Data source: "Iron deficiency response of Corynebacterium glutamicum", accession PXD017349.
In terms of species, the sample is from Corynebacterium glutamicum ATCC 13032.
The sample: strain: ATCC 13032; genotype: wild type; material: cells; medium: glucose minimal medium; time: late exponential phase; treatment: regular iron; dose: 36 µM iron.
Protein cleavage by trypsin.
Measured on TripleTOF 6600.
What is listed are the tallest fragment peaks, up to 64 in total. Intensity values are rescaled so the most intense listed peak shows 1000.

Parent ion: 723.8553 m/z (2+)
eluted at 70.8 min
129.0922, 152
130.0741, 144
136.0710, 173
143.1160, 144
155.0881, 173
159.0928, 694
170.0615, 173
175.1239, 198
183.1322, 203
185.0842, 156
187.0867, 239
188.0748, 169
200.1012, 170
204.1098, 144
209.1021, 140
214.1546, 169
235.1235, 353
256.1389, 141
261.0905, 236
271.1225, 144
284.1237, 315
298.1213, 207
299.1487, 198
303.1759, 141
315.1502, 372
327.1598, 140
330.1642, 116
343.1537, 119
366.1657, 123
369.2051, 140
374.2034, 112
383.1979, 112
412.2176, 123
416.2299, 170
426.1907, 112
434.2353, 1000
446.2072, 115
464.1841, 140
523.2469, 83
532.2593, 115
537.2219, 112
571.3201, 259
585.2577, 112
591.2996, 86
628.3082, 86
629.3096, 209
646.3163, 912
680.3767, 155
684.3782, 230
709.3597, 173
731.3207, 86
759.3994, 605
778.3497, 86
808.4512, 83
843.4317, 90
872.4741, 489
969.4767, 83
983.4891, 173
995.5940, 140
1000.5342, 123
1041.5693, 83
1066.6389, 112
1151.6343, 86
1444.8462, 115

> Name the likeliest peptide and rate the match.
* MEWQIIPDASTR [firm, 99%]

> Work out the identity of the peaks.
159.0928 -> W immonium, 261.0905 -> b2, 284.1237 -> internal PDA, 315.1502 -> y6-NH3++, 416.2299 -> y4-H2O, 434.2353 -> y4, 628.3082 -> y6-H2O, 646.3163 -> y6, 759.3994 -> y7, 872.4741 -> y8, 1000.5342 -> y9